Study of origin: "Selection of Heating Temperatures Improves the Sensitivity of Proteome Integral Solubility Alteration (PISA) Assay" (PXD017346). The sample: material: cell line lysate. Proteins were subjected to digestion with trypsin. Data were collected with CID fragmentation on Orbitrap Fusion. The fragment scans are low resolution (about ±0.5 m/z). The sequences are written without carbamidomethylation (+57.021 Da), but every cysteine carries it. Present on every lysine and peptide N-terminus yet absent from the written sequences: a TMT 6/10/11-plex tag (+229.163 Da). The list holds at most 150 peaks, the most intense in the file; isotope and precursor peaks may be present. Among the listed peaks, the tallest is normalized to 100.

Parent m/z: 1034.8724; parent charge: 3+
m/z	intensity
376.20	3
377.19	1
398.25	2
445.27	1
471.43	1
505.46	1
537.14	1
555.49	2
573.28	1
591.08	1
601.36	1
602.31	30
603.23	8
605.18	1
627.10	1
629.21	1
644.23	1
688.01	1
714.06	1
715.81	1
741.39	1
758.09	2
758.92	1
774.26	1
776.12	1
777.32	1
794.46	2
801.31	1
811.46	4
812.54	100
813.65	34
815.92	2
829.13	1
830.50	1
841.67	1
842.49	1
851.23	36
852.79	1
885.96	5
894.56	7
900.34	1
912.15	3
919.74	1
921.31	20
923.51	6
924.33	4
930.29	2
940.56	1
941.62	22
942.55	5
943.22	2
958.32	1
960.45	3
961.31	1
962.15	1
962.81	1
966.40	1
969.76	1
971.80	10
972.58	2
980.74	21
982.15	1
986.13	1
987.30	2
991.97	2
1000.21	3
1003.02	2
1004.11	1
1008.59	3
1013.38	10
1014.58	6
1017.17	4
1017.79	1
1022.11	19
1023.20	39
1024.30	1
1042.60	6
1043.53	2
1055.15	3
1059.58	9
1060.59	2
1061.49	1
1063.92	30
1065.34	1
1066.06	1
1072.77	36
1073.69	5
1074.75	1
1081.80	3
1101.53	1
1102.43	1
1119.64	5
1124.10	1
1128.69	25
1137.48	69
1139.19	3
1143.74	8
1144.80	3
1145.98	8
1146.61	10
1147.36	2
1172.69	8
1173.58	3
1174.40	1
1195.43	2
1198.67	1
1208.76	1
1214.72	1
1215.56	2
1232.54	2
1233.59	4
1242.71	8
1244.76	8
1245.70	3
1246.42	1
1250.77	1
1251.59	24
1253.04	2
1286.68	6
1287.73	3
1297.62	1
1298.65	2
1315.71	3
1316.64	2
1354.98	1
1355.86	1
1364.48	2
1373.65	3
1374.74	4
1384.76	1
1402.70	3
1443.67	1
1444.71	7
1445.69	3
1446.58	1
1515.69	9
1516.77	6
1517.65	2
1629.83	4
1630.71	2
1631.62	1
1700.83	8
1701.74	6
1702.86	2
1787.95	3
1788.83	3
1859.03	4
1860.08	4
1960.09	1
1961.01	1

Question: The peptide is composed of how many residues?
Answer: Peptide length = 27 residues.

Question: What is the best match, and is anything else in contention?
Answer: PAGGDFGEVLNSAANASATTTEPLPEK [almost certain, 99%]

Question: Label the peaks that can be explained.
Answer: y1 at 376.20 | y1 iso1 at 377.19 | y3 at 602.31 | y3 iso1 at 603.23 | y5 at 812.54 | y5 iso1 at 813.65 | b16++ at 851.23 | b17++ at 894.56 | b18-H2O++ at 921.31 | y6-H2O at 923.51 | y6-H2O iso1 at 924.33 | y6 at 941.62 | b8 at 960.45 | b8 iso1 at 961.31 | b19-H2O++ at 971.80 | b19++ at 980.74 | b20-H2O++ at 1022.11 | y7 at 1042.60 | y7 iso1 at 1043.53 | b9 at 1059.58 | b9 iso1 at 1060.59 | b21++ at 1081.80 | b22-H2O++ at 1137.48 | y8 at 1143.74 | y8 iso1 at 1144.80 | b22++ at 1145.98 | b10 at 1172.69 | b10 iso1 at 1173.58 | y9 at 1244.76 | y9 iso1 at 1245.70 | b24++ at 1251.59 | b11 at 1286.68 | b11 iso1 at 1287.73 | b12 at 1373.65 | y11 at 1402.70 | b13 at 1444.71 | b13 iso1 at 1445.69 | b14 at 1515.69 | b14 iso1 at 1516.77 | b15 at 1629.83 | b15 iso1 at 1630.71 | b16 at 1700.83 | b16 iso1 at 1701.74 | b17 at 1787.95 | b17 iso1 at 1788.83 | b18 at 1859.03 | b18 iso1 at 1860.08